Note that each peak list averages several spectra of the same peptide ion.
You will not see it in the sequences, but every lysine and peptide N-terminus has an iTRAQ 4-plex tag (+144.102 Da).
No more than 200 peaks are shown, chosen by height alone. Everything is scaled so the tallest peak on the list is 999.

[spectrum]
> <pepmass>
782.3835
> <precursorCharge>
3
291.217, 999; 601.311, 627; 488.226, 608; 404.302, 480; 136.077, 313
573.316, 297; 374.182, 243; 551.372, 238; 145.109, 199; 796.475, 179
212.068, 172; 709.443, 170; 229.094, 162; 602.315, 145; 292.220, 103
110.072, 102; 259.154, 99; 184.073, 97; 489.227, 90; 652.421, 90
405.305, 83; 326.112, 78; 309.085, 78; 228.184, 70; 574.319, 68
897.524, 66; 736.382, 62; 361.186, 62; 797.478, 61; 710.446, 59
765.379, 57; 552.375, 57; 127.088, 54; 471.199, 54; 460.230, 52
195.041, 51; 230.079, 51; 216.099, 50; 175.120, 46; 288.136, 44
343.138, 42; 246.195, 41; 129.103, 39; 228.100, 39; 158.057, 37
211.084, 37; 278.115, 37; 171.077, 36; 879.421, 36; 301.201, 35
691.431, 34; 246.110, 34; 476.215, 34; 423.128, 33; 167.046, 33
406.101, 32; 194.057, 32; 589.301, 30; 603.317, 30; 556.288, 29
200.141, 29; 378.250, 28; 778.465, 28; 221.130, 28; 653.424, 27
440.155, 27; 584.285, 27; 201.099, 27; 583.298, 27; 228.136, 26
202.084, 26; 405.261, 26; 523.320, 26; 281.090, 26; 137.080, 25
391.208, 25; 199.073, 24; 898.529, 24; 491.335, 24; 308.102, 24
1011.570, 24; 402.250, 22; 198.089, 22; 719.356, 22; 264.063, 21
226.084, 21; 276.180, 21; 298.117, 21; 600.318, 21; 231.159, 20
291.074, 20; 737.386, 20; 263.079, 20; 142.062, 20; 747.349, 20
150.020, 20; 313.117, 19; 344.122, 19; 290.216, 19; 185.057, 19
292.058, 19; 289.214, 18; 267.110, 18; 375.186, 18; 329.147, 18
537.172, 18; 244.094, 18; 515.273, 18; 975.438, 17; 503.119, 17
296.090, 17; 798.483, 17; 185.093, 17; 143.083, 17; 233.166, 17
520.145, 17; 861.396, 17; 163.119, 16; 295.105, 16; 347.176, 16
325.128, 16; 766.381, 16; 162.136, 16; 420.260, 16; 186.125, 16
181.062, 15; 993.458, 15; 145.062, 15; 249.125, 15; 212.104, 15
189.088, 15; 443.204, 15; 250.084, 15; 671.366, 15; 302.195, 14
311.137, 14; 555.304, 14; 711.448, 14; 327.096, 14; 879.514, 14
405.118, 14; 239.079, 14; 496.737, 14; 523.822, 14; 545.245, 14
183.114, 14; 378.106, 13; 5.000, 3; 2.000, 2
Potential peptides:
1. NDNLYNNNNNNTSGTFLK (99%)
Modified residues: only the fixed ones
Theoretical neutral mass: 2344.1287 Da
Backbone bonds with an ion: 12 of 17
Ion assignments: 136.077: immonium Y | 137.080: immonium Y iso1 | 145.062: internal-SG | 145.109: cleaved tag | 171.077: internal-TS-18 | 189.088: internal-TS | 198.089: internal-NT-18 | 200.141: internal-NL-28 | 201.099: internal-NN-28 | 202.084: internal-DN-28 | 216.099: internal-NT | 221.130: internal-TF-28 | 228.100: internal-TSG-18 | 228.136: internal-NL | 229.094: internal-NN | 230.079: internal-DN | 231.159: a1 | 246.110: internal-TSG | 249.125: internal-TF | 259.154: b1 | 278.115: internal-YN | 291.217: y1 | 292.220: y1 iso1 | 343.138: internal-NNN | 374.182: b2 | 375.186: b2 iso1 | 404.302: y2 | 405.305: y2 iso1 | 460.230: a3 | 471.199: b3-17 | 488.226: b3 | 489.227: b3 iso1 | 551.372: y3 | 552.375: y3 iso1 | 573.316: a4 | 574.319: a4 iso1 | 583.298: b4-18 | 584.285: b4-17 | 601.311: b4 | 602.315: b4 iso1 | 603.317: b4 iso2 | 652.421: y4 | 653.424: y4 iso1 | 691.431: y5-18 | 709.443: y5 | 710.446: y5 iso1 | 711.448: y5 iso2 | 747.349: b5-17 | 778.465: y6-18 | 796.475: y6 | 797.478: y6 iso1 | 798.483: y6 iso2 | 861.396: b6-17 | 879.514: y7-18 | 897.524: y7 | 898.529: y7 iso1 | 975.438: b7-17 | 1011.570: y8

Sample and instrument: organism=Plasmodium falciparum. Precursors were fragmented using HCD.